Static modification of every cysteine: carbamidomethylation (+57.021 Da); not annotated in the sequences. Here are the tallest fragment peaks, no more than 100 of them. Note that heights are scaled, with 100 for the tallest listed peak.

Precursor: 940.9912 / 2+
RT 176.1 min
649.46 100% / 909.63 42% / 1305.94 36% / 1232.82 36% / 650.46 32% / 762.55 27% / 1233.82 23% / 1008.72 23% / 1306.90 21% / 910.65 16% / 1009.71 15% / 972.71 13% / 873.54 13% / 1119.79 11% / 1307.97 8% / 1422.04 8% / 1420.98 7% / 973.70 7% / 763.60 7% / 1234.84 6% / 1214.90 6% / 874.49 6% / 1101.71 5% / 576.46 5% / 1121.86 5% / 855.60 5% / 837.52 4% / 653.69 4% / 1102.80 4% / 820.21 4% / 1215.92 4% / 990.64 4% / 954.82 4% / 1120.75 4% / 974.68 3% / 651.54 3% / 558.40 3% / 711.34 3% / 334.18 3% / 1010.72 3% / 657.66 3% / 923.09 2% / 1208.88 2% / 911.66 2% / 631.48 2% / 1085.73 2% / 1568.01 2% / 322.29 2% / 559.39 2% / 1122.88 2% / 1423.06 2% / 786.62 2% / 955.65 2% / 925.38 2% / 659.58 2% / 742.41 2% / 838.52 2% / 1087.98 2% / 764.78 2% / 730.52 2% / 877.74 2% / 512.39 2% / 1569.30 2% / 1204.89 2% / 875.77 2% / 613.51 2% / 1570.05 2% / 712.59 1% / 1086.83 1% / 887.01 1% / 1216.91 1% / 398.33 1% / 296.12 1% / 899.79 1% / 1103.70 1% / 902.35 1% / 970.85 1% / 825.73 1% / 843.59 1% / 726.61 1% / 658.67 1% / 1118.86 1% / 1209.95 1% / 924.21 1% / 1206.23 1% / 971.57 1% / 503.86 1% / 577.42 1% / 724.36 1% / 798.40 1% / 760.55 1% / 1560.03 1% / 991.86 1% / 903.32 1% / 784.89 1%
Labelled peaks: y2 +FR (322.29); y5 +PTE (649.46); y6 +I (762.55); y7 +F (909.63); y8 +V (1008.72); y9 +L (1121.86); y10 +S (1208.88); y11 +P (1305.94); y11^2 (653.69); y12 +D (1420.98); y13 +F (1568.01); y14^2 +A (820.21); b5 (576.46); b8 +PSL (873.54); b9 +V (972.71); b10 +F (1119.79); b11 +I (1232.82); y5-H2O (631.48); y8-H2O (990.64); b5-H2O (558.40); b8-H2O (855.60); b10-H2O (1101.71); b11-H2O (1214.90); b5+i (577.42); y5+i (650.46); y6+i (763.60); b8+i (874.49); y7+i (910.65); b9+i (973.70); y8+i (1009.71); b10-H2O+i (1102.80); b10+i (1120.75); y9+i (1122.88); y10+i (1209.95); b11-H2O+i (1215.92); b11+i (1233.82); y11+i (1306.90); y12+i (1422.04)
Candidates, best first:
* EIAFDPSLVFIPTEFR - 99%
Calculated monoisotopic mass: 1879.9720 Da
Error: -2.2 ppm
Observed mass: 1879.968 Da

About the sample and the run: Sample species: Sus scrofa domesticus. Breast fatty tissue homogenised, defatted, decellularised with Triton X-100 or CHAPSO plus lipase, lyophilised; ECM proteins extracted with NaCl and urea/thiourea gradient, pooled, dialysed; LC-MS/MS on LTQ Orbitrap Elite. Recorded for this sample: material: decellularized breast fatty tissue extracellular matrix. Proteolysis was carried out with trypsin. The mass spectrometer used for acquisition was LTQ Orbitrap Elite. Fragment tolerance: 0.5 m/z.